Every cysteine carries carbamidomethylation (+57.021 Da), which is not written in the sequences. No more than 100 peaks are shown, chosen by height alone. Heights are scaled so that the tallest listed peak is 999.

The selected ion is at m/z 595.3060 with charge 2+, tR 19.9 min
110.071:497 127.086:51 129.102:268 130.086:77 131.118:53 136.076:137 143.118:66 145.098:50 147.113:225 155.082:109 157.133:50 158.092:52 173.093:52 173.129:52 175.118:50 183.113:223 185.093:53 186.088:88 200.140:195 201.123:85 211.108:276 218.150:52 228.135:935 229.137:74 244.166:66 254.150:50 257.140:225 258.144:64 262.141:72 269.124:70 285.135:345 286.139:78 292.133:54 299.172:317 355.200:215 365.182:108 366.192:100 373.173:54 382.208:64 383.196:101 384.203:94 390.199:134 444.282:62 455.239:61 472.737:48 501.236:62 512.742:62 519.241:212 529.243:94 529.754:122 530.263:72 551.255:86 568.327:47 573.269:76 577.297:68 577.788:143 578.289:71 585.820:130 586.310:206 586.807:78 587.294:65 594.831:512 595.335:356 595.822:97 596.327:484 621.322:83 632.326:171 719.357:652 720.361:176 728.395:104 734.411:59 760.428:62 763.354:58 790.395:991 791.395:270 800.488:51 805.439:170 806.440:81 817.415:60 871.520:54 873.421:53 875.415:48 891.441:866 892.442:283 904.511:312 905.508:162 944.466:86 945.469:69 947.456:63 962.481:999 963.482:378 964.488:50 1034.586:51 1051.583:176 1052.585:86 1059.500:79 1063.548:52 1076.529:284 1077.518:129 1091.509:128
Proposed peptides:
1) LNATASLEQDK | confident, 99%
Modified residues: none
Chemical formula: C49H84N14O20
Calculated monoisotopic mass: 1188.5986 Da
Explained intensity: 55%
Bond coverage: 10 of 10
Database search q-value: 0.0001
Protein match: Wolframin (Wfs1, P56695)
Protein positions: 27-37
Order not shown by the fragments: none
Labelled peaks:
- 962.481: y9
- 790.395: y7
- 228.135: b2
- 891.441: y8
- 719.357: y6
- 963.482: y9 isotope
- 299.172: b3
- 1076.529: y10
- 892.442: y8 isotope
- 211.108: b2-NH3
- 791.395: y7 isotope
- 129.102: y1-H2O
- 147.113: y1
- 183.113: int. SL-H2O
- 519.241: y4
- 200.140: a2
- 720.361: y6 isotope
- 632.326: y5
- 390.199: y3
- 155.082: int. AT-H2O
- 383.196: b4-NH3
- 186.088: int. NA
- 944.466: y9-H2O
- 201.123: int. SL
- 1059.500: y10-NH3
- 130.086: y1-NH3
- 229.137: b2 isotope
- 262.141: y2
- 945.469: y9-H2O isotope
- 382.208: b4-H2O
- 501.236: y4-H2O
- 373.173: y3-NH3
- 173.093: int. AT
- 158.092: int. NA-CO
- 173.129: int. SL-CO
- 145.098: int. AT-CO
- 964.488: y9 2nd isotope
- 472.737: y9-H2O++
Likely co-fragmented peptide: HFVALSTNTAK (2+), giving y2 218.150, b2 285.135, b3 384.203, b4 455.239, b5 568.327, y6 621.322, y8 805.439, y9 904.511, y10 1051.583

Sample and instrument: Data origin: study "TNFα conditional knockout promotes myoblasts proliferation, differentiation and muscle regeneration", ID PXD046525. This one is from Mus musculus. The proteins were cleaved with trypsin. MS/MS on Orbitrap Exploris 480, fragmentation by HCD.